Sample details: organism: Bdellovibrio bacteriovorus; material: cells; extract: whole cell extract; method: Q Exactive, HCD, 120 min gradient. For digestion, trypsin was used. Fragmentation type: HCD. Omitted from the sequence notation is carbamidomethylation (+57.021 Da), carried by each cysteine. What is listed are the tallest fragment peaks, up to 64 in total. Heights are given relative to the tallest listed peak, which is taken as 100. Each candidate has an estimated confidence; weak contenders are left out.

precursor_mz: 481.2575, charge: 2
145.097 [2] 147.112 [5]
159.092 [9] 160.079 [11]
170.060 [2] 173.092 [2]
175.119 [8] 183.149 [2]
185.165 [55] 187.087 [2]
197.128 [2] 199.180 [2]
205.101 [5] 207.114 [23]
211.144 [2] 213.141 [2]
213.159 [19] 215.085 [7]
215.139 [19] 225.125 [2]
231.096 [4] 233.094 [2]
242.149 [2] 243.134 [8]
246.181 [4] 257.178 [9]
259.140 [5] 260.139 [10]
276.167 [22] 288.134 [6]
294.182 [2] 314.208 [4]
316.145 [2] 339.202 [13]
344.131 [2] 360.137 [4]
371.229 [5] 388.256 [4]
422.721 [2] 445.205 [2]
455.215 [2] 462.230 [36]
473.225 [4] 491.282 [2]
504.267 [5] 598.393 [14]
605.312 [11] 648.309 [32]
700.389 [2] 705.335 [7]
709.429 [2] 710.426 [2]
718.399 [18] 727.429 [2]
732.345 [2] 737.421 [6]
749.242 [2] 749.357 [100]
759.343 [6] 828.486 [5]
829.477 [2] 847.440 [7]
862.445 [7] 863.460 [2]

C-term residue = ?
Arginine, R.

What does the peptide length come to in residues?
It has 8 residues.

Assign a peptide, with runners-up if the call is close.
VITWGETR
Certainty: firm, 99%

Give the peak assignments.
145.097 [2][n/a] 147.112 [5][n/a]
159.092 [9][imm. W] 160.079 [11][n/a]
170.060 [2][n/a] 173.092 [2][n/a]
175.119 [8][y1] 183.149 [2][n/a]
185.165 [55][a2] 187.087 [2][n/a]
197.128 [2][int(IT-H2O)] 199.180 [2][n/a]
205.101 [5][n/a] 207.114 [23][n/a]
211.144 [2][n/a] 213.141 [2][n/a]
213.159 [19][b2] 215.085 [7][n/a]
215.139 [19][int(IT)] 225.125 [2][n/a]
231.096 [4][int(ET)] 233.094 [2][n/a]
242.149 [2][n/a] 243.134 [8][n/a]
246.181 [4][n/a] 257.178 [9][n/a]
259.140 [5][y2-NH3] 260.139 [10][int(TW-CO)]
276.167 [22][y2] 288.134 [6][int(TW)]
294.182 [2][n/a] 314.208 [4][b3]
316.145 [2][y5-NH3 2+] 339.202 [13][n/a]
344.131 [2][n/a] 360.137 [4][n/a]
371.229 [5][n/a] 388.256 [4][n/a]
422.721 [2][y7-H2O 2+] 445.205 [2][y4-NH3]
455.215 [2][n/a] 462.230 [36][y4]
473.225 [4][n/a] 491.282 [2][n/a]
504.267 [5][n/a] 598.393 [14][n/a]
605.312 [11][n/a] 648.309 [32][y5]
700.389 [2][n/a] 705.335 [7][n/a]
709.429 [2][n/a] 710.426 [2][n/a]
718.399 [18][n/a] 727.429 [2][n/a]
732.345 [2][n/a] 737.421 [6][n/a]
749.242 [2][n/a] 749.357 [100][y6]
759.343 [6][n/a] 828.486 [5][n/a]
829.477 [2][n/a] 847.440 [7][n/a]
862.445 [7][y7] 863.460 [2][n/a]

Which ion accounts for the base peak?
The ion y6 gives the peak at m/z 749.357; it corresponds to the last 6 residues (TWGETR), charge 1+.